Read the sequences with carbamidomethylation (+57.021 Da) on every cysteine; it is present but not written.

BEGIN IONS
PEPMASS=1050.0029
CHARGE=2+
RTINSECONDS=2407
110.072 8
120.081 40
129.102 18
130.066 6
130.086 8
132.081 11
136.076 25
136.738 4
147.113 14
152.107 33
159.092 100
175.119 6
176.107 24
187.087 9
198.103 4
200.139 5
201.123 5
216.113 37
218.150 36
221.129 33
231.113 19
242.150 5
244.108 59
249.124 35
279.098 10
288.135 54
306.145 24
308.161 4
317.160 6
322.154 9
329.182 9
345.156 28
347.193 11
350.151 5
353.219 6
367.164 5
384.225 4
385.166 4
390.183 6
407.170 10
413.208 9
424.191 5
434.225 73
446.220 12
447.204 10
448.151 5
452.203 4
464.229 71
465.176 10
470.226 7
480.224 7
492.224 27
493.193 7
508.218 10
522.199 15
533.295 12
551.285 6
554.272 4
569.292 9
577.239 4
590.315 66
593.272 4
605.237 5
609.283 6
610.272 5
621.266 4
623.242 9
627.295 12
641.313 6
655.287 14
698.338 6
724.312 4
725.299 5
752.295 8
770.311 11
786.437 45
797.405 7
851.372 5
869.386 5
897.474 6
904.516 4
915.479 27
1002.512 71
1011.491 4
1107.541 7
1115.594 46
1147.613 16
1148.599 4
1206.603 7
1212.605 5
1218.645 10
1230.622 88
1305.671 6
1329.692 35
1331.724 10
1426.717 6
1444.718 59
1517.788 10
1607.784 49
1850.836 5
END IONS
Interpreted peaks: y1 147.113; y2 218.150; y3 347.193; y4 434.225; y5 533.295; y6 590.315; y7 786.437; y8 915.479; y9 1002.512; y10 1115.594; y11 1230.622; y12 1329.692; y13 1444.718; y14 1607.784; b2 249.124; b3 306.145; b4 492.224; b5 655.287; b6 770.311; b7 869.386; y1-18 129.102; y1-17 130.086; y2-18 200.139; y2-17 201.123; y3-18 329.182; y8-18 897.474; y11-18 1212.605; y13-18 1426.717; b2-18 231.113; b3-18 288.135; b7-18 851.372; a2 221.129; a4 464.229; a5 627.295; GW-28 internal 216.113; GW internal 244.108; YD internal 279.098; WY-28 internal 322.154; TGW internal 345.156; WY internal 350.151; K[Crotonyl]GV internal 353.219; GWY internal 407.170; WYD internal 465.176; SEK[Crotonyl]G internal 470.226; YDVD internal 493.193; TGWY internal 508.218; GWYD internal 522.199; imm(F) 120.081; imm(Y) 136.076; imm(W) 159.092
Candidate: FTGWYDVDLSEK[Crotonyl]GVSEAK - 99%
PTMs: crotonylation on K12; Mass error: +0.8 ppm; Bonds covered: 16 of 17; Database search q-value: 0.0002; Species: Escherichia coli; Neutral mass: 2097.991 Da

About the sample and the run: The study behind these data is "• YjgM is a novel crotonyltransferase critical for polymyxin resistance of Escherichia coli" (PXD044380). The sample was taken from Escherichia coli. Recorded for this sample: material: whole-cell protein; genotype: wild type; extract: crotonyl-lysine peptide enrichment. The sample was digested using trypsin. Measured on Q Exactive (HCD).